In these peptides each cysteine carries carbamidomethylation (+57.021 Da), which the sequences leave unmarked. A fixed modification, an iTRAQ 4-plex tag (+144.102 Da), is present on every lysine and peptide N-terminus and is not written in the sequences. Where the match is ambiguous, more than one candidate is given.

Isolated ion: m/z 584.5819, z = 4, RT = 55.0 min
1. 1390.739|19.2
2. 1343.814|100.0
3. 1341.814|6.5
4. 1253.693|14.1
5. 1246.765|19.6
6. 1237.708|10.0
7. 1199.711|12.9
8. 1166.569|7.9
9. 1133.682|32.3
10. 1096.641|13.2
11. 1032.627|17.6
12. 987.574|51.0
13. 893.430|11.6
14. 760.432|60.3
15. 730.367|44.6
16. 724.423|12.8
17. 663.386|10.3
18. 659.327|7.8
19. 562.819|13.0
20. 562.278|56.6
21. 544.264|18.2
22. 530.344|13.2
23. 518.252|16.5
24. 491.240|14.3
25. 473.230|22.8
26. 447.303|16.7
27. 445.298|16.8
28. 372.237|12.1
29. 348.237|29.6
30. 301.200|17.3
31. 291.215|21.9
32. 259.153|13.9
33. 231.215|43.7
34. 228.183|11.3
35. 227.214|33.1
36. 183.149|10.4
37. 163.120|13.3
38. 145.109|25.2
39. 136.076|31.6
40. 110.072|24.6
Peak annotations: 136.076 = immonium Y | 145.109 = tag ion | 291.215 = y1 | 348.237 = y2 | 447.303 = y3 | 473.230 = b3-H2O | 491.240 = b3 | 544.264 = b4-H2O | 562.278 = b4 | 659.327 = b5 | 663.386 = y5 | 730.367 = b6 | 760.432 = y6 | 893.430 = b7 | 1032.627 = y7 | 1133.682 = y8 | 1246.765 = y9 | 1343.814 = y10
ID: MNTAPAYVPLTKPSEVGK - 0.99
Calculated mass: 2334.2983 Da | Share of listed intensity explained: 58% | Backbone bonds with an ion: 14 of 17 | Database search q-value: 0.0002 | Measured neutral mass: 2334.298 Da | Order not fixed by the main ion series: M1-T3, S14-E15

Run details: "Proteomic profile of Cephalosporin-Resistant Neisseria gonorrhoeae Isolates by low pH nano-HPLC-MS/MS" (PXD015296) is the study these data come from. organism=Neisseria gonorrhoeae. Sample details: material: cells; medium: GC agar; time: 20 h growth; extract: whole-cell lysate, tryptic peptides; itraq channels: reference strain ATCC 49226 (114) and three cephalosporin-resistant clinical isolates (115, 116, 117). Digestion protease: trypsin. Acquisition instrument: Q Exactive.